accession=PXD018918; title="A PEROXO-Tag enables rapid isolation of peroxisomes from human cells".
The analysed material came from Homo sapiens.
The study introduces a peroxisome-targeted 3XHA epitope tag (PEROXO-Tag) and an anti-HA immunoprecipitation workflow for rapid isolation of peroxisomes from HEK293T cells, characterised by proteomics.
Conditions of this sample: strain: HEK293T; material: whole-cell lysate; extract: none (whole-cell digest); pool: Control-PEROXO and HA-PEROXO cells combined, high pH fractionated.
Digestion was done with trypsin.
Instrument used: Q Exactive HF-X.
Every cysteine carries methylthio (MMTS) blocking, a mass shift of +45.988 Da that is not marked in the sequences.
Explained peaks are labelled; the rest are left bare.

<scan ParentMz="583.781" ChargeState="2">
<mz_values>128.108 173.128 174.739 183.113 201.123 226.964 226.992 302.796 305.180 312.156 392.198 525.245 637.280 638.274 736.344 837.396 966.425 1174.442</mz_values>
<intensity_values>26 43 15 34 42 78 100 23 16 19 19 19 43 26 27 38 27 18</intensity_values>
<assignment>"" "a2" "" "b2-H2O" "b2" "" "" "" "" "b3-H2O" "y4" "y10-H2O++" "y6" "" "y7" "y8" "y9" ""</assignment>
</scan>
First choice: VTETVMNGGMK
Match confidence: very strong
Modifications: none; Elemental formula: C47H83N13O17S2; Share of listed intensity explained: 51%; Bond coverage: 5 of 10; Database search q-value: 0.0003; Source protein: Serine/threonine-protein phosphatase 6 regulatory subunit 3 (PPP6R3, Q5H9R7); Protein positions: 789-799; Organism: Homo sapiens; Order not shown by the fragments: V1-T2, M6-N7, G8-K11